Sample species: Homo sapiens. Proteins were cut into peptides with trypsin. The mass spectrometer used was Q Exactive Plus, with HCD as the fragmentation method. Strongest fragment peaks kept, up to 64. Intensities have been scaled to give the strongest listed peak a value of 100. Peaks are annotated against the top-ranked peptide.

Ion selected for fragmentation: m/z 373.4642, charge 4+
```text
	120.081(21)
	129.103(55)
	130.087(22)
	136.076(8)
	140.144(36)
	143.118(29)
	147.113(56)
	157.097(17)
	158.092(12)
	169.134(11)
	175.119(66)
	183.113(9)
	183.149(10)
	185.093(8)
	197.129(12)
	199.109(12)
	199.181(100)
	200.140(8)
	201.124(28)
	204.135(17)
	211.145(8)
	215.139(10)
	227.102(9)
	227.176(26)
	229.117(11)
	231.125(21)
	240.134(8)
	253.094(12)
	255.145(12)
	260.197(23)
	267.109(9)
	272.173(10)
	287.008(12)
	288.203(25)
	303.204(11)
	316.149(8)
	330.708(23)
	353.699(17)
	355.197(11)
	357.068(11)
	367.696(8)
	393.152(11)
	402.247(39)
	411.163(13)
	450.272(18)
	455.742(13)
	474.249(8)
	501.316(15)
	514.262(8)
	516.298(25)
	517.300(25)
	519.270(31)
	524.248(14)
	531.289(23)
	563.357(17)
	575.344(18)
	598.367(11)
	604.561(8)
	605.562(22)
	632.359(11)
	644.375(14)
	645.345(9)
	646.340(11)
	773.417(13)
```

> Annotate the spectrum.
y1 +R = 175.119, y2 +L = 288.203, y3 +N = 402.247, y4 +E = 531.289, y5 +I = 644.375, y6 +E = 773.417, y7 2+ +H = 455.742, b2 +LL = 227.176, y1-NH3 = 158.092, y4-NH3 = 514.262, b5-H2O = 563.357, a2 = 199.181, internal PEK = 355.197, internal EKHE = 524.248

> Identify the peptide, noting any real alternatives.
LLPEKHEIENLR (0.99)